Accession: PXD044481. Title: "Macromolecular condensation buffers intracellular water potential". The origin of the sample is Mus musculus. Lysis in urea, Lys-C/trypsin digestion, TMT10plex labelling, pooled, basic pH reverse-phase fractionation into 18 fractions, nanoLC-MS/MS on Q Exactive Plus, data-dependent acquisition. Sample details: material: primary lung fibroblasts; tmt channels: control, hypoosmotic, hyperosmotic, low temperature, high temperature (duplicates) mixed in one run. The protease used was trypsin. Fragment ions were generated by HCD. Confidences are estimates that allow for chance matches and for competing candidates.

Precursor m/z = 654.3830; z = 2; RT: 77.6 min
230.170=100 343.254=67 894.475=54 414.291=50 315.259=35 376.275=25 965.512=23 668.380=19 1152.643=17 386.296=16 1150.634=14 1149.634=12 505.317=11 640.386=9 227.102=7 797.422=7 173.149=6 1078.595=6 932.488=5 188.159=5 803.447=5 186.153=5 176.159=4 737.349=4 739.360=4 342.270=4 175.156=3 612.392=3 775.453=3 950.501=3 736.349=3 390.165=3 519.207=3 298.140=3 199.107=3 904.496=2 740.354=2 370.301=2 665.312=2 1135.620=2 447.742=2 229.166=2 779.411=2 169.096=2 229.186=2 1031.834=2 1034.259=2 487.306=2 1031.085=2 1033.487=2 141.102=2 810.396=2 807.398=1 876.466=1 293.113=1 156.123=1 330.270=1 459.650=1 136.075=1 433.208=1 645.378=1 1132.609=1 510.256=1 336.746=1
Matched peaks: 376.275 = y1 +K[TMT6plex]; 505.317 = y2 +E; 668.380 = y3 +Y; 797.422 = y4 +E; 894.475 = y5 +P; 447.742 = y5^2; 965.512 = y6 +A; 343.254 = b1 +[TMT6plex]-L; 414.291 = b2 +A; 640.386 = b4 +PE; 803.447 = b5 +Y; 932.488 = b6 +E; 487.306 = y2-H2O; 779.411 = y4-H2O; 876.466 = y5-H2O; 315.259 = a1; 386.296 = a2; 612.392 = a4; 775.453 = a5; 904.496 = a6; 645.378 = precursor-H2O^2; 141.102 = AP-CO internal; 169.096 = AP internal; 199.107 = PE-CO internal; 227.102 = PE internal; 293.113 = EY internal; 298.140 = APE internal; 390.165 = PEY internal; 519.207 = PEYE internal; 136.075 = immonium Y; 230.170 = intact tag
Proposed sequence: [TMT6plex]-LAPEYEK[TMT6plex] (very high, 99%)
Molecular formula: C55[13C]8H100N10[15N]2O17 | Matched intensity: 79% | Backbone bonds with an ion: 6 of 6 | From protein: Protein disulfide-isomerase A4 (Pdia4, P08003) | Location: 205-211 | Measured neutral mass: 1306.751 Da | Residues the ladder does not order: none